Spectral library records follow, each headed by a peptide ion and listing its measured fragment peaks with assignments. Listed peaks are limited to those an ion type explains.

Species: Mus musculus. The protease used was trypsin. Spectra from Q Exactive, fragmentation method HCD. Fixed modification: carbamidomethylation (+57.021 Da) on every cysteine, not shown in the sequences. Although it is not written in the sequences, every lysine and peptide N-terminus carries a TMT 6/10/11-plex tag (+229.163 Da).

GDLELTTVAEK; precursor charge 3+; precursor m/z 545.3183
102.055 ... 0.244 [imm E] / 143.118 ... 0.033 [int(VA-CO)] /
171.112 ... 0.041 [int(VA)] / 173.128 ... 0.167 [int(TV-CO)] /
201.123 ... 0.070 [int(TV)] / 230.170 ... 0.573 [tag ion] /
280.165 ... 0.033 [y3-NH3++] / 376.275 ... 0.578 [y1] /
402.218 ... 0.186 [b2] / 487.307 ... 0.076 [a3] /
505.317 ... 0.372 [y2] / 515.302 ... 0.250 [b3] /
576.354 ... 0.655 [y3] / 616.350 ... 0.121 [a4] /
644.343 ... 1.000 [b4] / 675.423 ... 0.114 [y4] /
729.431 ... 0.055 [a5] / 757.426 ... 0.261 [b5] /
776.470 ... 0.058 [y5] / 840.464 ... 0.151 [b6-H2O] /
858.474 ... 0.053 [b6] / 941.512 ... 0.161 [b7-H2O]
How sure: 99%

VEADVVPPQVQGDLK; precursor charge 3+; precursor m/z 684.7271
101.071 ... 0.113 [imm Q] / 167.117 ... 0.024 [int(PP-CO)] /
195.112 ... 0.064 [int(PP)] / 198.123 ... 0.047 [int(PQ-CO)] /
200.139 ... 0.035 [int(QV-CO)] / 226.118 ... 0.261 [int(PQ)] /
228.134 ... 0.041 [int(QV)] / 230.169 ... 0.376 [tag ion] /
301.243 ... 0.047 [a1] / 323.170 ... 0.287 [int(PPQ)] /
325.186 ... 0.071 [int(PQV)] / 329.237 ... 0.083 [b1] /
376.275 ... 0.347 [y1] / 386.230 ... 0.046 [y5-H2O++] /
422.238 ... 0.107 [int(VPPQ)] / 453.244 ... 0.025 [int(PQVQ)] /
458.280 ... 0.092 [b2] / 489.358 ... 0.350 [y2] /
499.794 ... 0.021 [y7-H2O++] / 529.317 ... 0.050 [b3] /
548.811 ... 0.030 [y8-NH3++] / 550.297 ... 0.061 [int(PPQVQ)] /
557.325 ... 0.087 [y8++] / 597.339 ... 0.023 [y9-NH3++] /
604.385 ... 0.074 [y3] / 605.851 ... 0.370 [y9++] /
644.343 ... 1.000 [b4] / 661.406 ... 0.319 [y4] /
715.417 ... 0.081 [a5] / 743.411 ... 0.715 [b5] /
771.453 ... 0.032 [y5-H2O] / 772.438 ... 0.084 [y5-NH3] /
789.464 ... 0.192 [y5] / 814.485 ... 0.067 [a6] /
842.479 ... 0.452 [b6] / 888.532 ... 0.150 [y6] /
999.565 ... 0.028 [y7-NH3] / 1016.592 ... 0.031 [y7] /
1113.642 ... 0.074 [y8]
How sure: 99%